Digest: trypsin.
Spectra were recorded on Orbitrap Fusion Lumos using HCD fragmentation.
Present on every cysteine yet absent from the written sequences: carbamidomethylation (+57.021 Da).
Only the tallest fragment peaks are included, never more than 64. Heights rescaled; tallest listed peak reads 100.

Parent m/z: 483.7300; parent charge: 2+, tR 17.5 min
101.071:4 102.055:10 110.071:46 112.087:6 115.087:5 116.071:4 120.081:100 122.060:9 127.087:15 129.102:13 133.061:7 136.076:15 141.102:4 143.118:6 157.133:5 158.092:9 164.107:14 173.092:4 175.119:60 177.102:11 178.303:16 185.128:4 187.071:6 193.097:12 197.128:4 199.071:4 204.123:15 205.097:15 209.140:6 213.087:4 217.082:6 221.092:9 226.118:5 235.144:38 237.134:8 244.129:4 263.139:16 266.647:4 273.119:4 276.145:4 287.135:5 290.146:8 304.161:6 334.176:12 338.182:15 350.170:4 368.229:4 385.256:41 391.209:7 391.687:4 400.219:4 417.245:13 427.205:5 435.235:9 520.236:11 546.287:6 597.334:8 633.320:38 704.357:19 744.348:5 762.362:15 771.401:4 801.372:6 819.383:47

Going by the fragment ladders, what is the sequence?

Precursor at m/z 483.7300 and 2+, hence neutral mass 965.445 Da.

y series, C-terminal residue first, counted from water plus a proton (19.018):
y1 175.119: +156.101 = R
y2 304.161: +129.042 = E
y3 417.245: +113.084 = L/I
y4 546.287: +129.042 = E
y5 633.320: +87.033 = S
y6 762.362: +129.042 = E
y7 819.383: +57.021 = G
The whole peptide (MH+) lies 147.07 above the last y ion, matching F

Result: FGESEIER, 965.445 Da (calculated). These steps cannot tell L from I.

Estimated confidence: high, 99%
Explained peaks:
175.119	y1
304.161	y2
417.245	y3
546.287	y4
633.320	y5
762.362	y6
819.383	y7
205.097	b2
158.092	y1-NH3
287.135	y2-NH3
400.219	y3-NH3
744.348	y6-H2O
801.372	y7-H2O
177.102	a2
187.071	internal GE
199.071	internal ES-H2O
217.082	internal ES
102.055	E immonium
112.087	R-NH3 immonium
120.081	F immonium